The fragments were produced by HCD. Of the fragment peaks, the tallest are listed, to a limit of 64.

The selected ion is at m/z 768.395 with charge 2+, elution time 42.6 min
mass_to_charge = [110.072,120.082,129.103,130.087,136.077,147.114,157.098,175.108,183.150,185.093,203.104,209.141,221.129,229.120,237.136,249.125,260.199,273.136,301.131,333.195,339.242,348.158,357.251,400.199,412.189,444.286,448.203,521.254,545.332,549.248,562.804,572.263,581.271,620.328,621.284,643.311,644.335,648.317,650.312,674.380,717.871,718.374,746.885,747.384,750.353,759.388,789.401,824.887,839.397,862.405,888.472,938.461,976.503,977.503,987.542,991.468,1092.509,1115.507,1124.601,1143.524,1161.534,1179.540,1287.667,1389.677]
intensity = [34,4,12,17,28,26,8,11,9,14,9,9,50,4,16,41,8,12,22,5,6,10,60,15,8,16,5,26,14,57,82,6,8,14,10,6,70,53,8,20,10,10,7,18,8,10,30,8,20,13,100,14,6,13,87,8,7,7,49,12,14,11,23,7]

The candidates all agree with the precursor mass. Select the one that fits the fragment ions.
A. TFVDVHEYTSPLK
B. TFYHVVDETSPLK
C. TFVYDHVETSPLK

TFYHVVDETSPLK, candidate B.

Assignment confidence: near certain
Labelled peaks:
y1 +K	147.114
y2 +L	260.199
y3 +P	357.251
y4 +S	444.286
y5 +T	545.332
y6 +E	674.380
y7 +D	789.401
y8 +V	888.472
y9 +V	987.542
y10 +H	1124.601
y10²⁺	562.804
y11 +Y	1287.667
y11²⁺	644.335
y12²⁺ +F	717.871
b2 +TF	249.125
b3 +Y	412.189
b4 +H	549.248
b5 +V	648.317
b6 +V	747.384
b9 +DET	1092.509
b10 +S	1179.540
b12 +PL	1389.677
y1-H2O	129.103
y1-NH3	130.087
y3-H2O	339.242
b10-H2O	1161.534
b10-H2O²⁺	581.271
a2	221.129
a4	521.254
parent-H2O²⁺	759.388
int SP-CO	157.098
int SP	185.093
int HV-CO	209.141
int HV	237.136
int YH-CO	273.136
int YH	301.131
int YHV	400.199
int FYH	448.203
H immonium	110.072
F immonium	120.082
Y immonium	136.077
y12²⁺+i	718.374